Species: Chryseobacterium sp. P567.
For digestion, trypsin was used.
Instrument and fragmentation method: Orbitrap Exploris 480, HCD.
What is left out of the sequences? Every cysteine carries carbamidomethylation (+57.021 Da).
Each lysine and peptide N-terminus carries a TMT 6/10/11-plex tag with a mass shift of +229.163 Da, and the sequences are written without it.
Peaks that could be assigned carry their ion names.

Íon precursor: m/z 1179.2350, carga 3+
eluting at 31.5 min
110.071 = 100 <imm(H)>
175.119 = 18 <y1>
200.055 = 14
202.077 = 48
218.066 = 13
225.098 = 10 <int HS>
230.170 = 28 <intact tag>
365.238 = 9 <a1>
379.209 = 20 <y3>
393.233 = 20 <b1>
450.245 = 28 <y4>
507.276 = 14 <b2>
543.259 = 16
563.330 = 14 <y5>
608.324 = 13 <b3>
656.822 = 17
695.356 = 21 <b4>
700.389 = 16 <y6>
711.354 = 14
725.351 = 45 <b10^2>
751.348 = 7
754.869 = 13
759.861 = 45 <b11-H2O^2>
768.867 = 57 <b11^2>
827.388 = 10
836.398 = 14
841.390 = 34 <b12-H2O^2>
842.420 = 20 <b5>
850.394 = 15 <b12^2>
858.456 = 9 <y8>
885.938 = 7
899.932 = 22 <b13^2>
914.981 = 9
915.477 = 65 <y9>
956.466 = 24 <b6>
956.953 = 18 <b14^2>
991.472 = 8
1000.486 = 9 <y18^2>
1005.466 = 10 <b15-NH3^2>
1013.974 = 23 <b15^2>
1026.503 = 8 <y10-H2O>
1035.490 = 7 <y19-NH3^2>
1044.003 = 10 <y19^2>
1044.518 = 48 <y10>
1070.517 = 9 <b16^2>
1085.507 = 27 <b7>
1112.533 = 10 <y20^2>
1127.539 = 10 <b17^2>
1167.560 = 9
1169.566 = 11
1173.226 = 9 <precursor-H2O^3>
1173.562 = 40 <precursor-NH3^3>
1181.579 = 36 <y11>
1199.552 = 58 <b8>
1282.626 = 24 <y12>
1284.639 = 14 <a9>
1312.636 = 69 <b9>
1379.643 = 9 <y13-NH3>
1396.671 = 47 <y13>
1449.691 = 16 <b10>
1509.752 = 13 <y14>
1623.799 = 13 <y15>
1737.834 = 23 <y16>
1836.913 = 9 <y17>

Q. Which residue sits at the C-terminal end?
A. R (arginine).

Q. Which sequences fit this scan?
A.
1. YNTSFNENLHSYVNNINTHEGGTHLAGFR (high)